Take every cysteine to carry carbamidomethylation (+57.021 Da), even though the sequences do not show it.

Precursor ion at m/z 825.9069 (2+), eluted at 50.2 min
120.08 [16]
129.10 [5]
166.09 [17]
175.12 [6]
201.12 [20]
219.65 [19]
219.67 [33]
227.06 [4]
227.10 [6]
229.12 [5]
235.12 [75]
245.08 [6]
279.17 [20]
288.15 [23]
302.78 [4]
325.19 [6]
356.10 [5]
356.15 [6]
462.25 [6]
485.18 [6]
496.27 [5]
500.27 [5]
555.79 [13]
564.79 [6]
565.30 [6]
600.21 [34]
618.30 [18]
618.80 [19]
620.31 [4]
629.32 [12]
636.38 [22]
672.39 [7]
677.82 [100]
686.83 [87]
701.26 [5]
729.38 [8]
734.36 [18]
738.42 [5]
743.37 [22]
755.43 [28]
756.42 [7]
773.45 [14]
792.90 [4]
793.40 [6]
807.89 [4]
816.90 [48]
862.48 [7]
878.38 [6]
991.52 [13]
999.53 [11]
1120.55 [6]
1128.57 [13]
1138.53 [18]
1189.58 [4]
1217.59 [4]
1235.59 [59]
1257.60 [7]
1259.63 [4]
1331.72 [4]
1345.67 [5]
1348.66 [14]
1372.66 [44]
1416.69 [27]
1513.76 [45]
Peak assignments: y1 166.09 | y2 279.17 | y7 878.38 | y10 1189.58 | y11 1345.67 | y12 1416.69 | y13 1513.76 | b2 235.12 | b4 462.25 | b6 672.39 | b7 773.45 | b9 999.53 | b9(2+) 500.27 | b10 1128.57 | b10(2+) 564.79 | b11 1257.60 | b11(2+) 629.32 | b12 1372.66 | b12(2+) 686.83 | b13(2+) 743.37 | b3-H2O 288.15 | b7-H2O 755.43 | b7-NH3 756.42 | b10-H2O(2+) 555.79 | b11-H2O(2+) 620.31 | b12-H2O(2+) 677.82 | b13-H2O(2+) 734.36 | parent-H2O(2+) 816.90 | int(DL-CO) 201.12 | int(ED-H2O) 227.06 | int(PE) 227.10 | int(DL) 229.12 | int(ED) 245.08 | int(PEE) 356.15 | int(PEEE) 485.18 | int(PEEED) 600.21 | int(PARPLT) 636.38 | imm F 120.08 | b10(2+)+i 565.30
Assignment: HPARPLTPEEEDLF (99%)
Modified residues: none
Elemental formula: C74H111N19O24
Calculated mass: 1649.8049 Da
Precursor error: -3.4 ppm
Intensity explained: 74%
Backbone bonds with an ion: 11 of 13
From protein: Mf5 protein (Mf, Q9VFC7)
Residues: 352-365
Taxon: Drosophila melanogaster
Neutral mass: 1649.799 Da

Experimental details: Source species: Drosophila melanogaster. The sample: material: flight muscle. The peptides result from digestion with trypsin. Run on Q Exactive HF, fragmented with HCD.